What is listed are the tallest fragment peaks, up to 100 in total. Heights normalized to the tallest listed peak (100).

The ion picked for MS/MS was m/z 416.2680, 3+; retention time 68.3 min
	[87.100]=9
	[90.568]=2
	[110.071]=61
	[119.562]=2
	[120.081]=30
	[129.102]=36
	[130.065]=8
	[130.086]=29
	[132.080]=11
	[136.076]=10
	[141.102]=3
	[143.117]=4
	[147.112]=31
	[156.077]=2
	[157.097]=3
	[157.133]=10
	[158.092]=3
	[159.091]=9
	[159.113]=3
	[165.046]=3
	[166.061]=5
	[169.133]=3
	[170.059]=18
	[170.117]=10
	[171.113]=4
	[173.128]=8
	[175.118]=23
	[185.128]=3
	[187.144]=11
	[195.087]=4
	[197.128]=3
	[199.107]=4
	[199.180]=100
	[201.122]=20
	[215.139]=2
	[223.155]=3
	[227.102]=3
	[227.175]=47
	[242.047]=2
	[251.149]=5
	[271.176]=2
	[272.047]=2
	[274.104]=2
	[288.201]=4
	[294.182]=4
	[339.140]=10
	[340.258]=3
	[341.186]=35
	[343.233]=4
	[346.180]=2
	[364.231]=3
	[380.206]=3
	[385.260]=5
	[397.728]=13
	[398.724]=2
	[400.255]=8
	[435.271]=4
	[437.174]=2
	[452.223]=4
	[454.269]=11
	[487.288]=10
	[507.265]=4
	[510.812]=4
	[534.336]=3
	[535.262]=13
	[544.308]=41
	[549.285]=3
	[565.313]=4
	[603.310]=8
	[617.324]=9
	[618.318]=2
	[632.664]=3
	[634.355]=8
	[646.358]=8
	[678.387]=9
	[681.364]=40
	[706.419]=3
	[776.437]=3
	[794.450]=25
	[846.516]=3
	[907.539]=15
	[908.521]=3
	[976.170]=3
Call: LLILIHGSGPVK, probability 99%
Mods: none
Precursor error: +1.0 ppm
Explained intensity: 61%
Protein's organism: Mytilus edulis
Neutral mass: 1245.782 Da
Order taken from the database: P10-V11
Ion assignments: 147.11 (y_1), 343.23 (y_3), 400.26 (y_4), 487.29 (y_5), 544.31 (y_6), 681.36 (y_7), 341.19 (y_7^2), 794.45 (y_8), 397.73 (y_8^2), 907.54 (y_9), 454.27 (y_9^2), 510.81 (y_10^2), 227.18 (b_2), 340.26 (b_3), 129.10 (y_1-H2O), 130.09 (y_1-NH3), 776.44 (y_8-H2O), 199.18 (a_2), 169.13 (internal-PV-CO), 195.09 (internal-HG), 197.13 (internal-PV), 223.16 (internal-IH-CO), 251.15 (internal-IH), 339.14 (internal-HGSG), 364.23 (internal-LIH), 110.07 (imm(H))

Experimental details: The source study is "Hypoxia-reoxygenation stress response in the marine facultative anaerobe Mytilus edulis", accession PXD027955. Organism of origin: Mytilus edulis. Experimental condition: material: digestive gland mitochondria; extract: phosphoprotein enrichment; treatment: normoxic control. Proteolysis: trypsin. The instrument used was Q Exactive.